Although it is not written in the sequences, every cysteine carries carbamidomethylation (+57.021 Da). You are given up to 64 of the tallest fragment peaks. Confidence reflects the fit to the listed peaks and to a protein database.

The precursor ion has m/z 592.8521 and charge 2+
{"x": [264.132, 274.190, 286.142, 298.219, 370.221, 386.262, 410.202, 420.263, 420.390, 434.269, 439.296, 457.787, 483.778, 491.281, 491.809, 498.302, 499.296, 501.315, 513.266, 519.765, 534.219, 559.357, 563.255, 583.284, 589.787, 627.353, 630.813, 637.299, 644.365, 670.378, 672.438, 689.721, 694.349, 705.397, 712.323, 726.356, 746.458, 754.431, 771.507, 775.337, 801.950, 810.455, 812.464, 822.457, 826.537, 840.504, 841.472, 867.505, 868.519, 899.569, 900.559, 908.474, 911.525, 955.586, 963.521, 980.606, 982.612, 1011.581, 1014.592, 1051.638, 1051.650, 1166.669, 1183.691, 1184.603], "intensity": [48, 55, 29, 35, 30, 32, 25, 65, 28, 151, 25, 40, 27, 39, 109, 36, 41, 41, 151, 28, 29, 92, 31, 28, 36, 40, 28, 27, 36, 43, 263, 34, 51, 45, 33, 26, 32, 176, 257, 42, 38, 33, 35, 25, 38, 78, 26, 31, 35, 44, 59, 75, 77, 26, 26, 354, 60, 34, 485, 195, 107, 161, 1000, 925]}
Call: AVDQVIK(+86.04)AVR
P(correct): 90%
PTMs: hydroxyisobutyrylation on K7; Elemental formula: C52H93N15O16; Monoisotopic mass: 1183.6925 Da; Error: -2.4 ppm; Share of listed intensity explained: 24%; Bonds covered: 6 of 9; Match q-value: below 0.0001; Protein: Phosphatidylinositol 4-phosphate 3-kinase C2 domain-containing subunit alpha (Pik3c2a, Q61194); Protein's organism: Mus musculus
Fragment assignments:
m/z 1014.592: y8+
m/z 672.438: y5+
m/z 771.507: y6+
m/z 513.266: b5+
m/z 559.357: y4+
m/z 911.525: b8+
m/z 274.190: y2+
m/z 899.569: y7+
m/z 499.296: y8-NH3++
m/z 386.262: y6++
m/z 286.142: b3+
m/z 822.457: b7-H2O+

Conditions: The sample is from Mus musculus. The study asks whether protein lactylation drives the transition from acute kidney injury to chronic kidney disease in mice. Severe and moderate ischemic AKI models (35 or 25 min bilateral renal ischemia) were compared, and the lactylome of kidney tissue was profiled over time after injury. The proteins were cleaved with trypsin. These spectra were measured on timsTOF Pro. Peaks come from MaxQuant's processed lists, in which most multiply charged fragments are given as 1+.